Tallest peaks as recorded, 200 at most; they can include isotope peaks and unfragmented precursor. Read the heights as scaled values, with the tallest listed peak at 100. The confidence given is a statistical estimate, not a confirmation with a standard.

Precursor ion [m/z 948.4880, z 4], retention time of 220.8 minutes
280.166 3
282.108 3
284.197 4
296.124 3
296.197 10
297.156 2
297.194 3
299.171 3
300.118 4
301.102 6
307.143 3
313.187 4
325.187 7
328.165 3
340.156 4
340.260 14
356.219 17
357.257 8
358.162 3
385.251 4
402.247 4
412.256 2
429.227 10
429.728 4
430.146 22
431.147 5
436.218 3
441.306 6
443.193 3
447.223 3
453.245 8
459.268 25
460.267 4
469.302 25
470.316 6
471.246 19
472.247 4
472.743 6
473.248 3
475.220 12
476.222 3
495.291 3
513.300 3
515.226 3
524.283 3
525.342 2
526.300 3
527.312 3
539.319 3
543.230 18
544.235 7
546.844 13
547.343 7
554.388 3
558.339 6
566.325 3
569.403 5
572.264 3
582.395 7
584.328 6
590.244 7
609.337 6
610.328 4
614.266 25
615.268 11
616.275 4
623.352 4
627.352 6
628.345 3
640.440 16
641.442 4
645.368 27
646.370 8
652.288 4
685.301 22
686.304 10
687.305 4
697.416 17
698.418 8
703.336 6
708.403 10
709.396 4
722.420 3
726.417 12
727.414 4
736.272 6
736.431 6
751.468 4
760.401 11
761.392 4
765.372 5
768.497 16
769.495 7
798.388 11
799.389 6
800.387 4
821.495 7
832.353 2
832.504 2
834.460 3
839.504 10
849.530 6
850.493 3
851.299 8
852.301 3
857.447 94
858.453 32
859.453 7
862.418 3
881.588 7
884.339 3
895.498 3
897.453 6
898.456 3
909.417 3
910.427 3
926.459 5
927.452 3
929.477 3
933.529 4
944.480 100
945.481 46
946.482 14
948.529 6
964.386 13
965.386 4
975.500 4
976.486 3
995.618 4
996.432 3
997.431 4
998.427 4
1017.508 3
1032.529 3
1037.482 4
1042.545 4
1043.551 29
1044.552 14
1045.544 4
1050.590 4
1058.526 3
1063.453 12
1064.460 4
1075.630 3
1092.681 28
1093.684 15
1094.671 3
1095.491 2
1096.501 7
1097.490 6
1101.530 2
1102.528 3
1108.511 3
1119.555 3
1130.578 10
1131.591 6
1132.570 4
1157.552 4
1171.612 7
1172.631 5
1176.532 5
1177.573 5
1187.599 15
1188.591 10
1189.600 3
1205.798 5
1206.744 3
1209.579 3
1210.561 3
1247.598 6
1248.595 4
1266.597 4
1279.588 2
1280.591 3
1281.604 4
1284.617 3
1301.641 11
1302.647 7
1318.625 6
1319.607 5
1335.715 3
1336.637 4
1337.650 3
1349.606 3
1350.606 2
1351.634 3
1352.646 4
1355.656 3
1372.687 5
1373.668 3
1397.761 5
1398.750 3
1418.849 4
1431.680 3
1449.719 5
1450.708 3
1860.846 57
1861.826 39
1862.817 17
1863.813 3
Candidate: LILELDPTFEPIPTHMNALGSQANGSVSPDSVGGGLR via the M+1 peak
Estimated probability: 85%
Alternative assignments: something unlisted - 15%
Calculated mass: 3788.9043 Da
Intensity explained: 42%
Bonds covered: 17 of 36
Protein: Tensin-3 (TNS3, Q68CZ2)
Location: 705-741
Species: Homo sapiens
Neutral mass: 3789.923 Da (M+1 peak)
Labelled peaks: [(282.108, "internal-SPD-18"), (299.171, "internal-NAL"), (300.118, "internal-SPD"), (340.260, "b3"), (356.219, "internal-ILE"), (358.162, "internal-ELD"), (402.247, "y4"), (429.227, "y9^2+"), (429.728, "y9^2+ M+1"), (441.306, "a4"), (459.268, "y5"), (460.267, "y5 M+1"), (469.302, "b4"), (471.246, "internal-LELD"), (472.247, "internal-LELD M+1"), (472.743, "y10^2+"), (473.248, "y10^2+ M+1"), (475.220, "internal-PTFE"), (476.222, "internal-PTFE M+1"), (554.388, "a5"), (558.339, "y6"), (582.395, "b5"), (627.352, "y7-18"), (628.345, "y7-17"), (645.368, "y7"), (646.370, "y7 M+1"), (652.288, "internal-PTHMNA"), (697.416, "b6"), (698.418, "b6 M+1"), (760.401, "y8"), (857.447, "y9"), (858.453, "y9 M+1"), (859.453, "y9 M+2"), (926.459, "y10-18"), (944.480, "y10"), (945.481, "y10 M+1"), (946.482, "y10 M+2"), (1043.551, "y11"), (1044.552, "y11 M+1"), (1130.578, "y12"), (1171.612, "b10"), (1187.599, "y13"), (1284.617, "y14-17"), (1301.641, "y14"), (1302.647, "y14 M+1"), (1355.656, "y15-17"), (1372.687, "y15")]

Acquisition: The specimen is from Homo sapiens. Sample details: material: cell line; strain: OVCAR5. Proteins were proteolysed with trypsin. These are HCD spectra.